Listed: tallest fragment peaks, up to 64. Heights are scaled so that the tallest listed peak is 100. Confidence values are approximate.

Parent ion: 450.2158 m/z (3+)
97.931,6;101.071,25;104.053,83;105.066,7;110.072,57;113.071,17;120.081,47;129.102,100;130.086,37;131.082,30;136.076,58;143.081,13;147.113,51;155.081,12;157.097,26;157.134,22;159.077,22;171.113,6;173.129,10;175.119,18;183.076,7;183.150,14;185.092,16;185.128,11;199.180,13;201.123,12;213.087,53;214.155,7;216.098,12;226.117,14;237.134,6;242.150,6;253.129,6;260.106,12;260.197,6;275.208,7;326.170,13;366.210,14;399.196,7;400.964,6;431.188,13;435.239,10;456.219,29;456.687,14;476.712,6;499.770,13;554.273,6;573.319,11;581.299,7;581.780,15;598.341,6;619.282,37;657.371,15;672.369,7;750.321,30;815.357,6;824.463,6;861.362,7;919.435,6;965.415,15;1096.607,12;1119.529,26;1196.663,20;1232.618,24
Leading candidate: QAALSQMYGHDK
Certainty: confident
Also possible: -
Monoisotopic mass: 1347.6241 Da
Mass error: +1.1 ppm
Intensity explained: 46%
Protein: Uncharacterized protein (NEMVEDRAFT_v1g206387, A7S3W0)
Position in protein: 89-100
Precursor neutral mass: 1347.626 Da
Order taken from the database: Q1-L4, S5-Q6, H10-D11
Peaks accounted for: a(1) = 101.071, immonium M = 104.053, immonium H = 110.072, y(1)-H2O = 129.102, y(1)-NH3 = 130.086, immonium Y = 136.076, y(1) = 147.113, b(2)-NH3 = 183.076, b(3)-H2O = 253.129, b(4)-H2O = 366.210, y(3) = 399.196, y(4) = 456.219, b(6)-H2O = 581.299, y(5) = 619.282, y(6) = 750.321, y(7)-NH3 = 861.362, y(8) = 965.415

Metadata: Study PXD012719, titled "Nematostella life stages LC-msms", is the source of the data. The specimen is from Nematostella vectensis. Peptides were produced with trypsin as the protease. The peptides were measured on Q Exactive. The peak lists were processed by MaxQuant, which moves fragments of known charge to their 1+ m/z.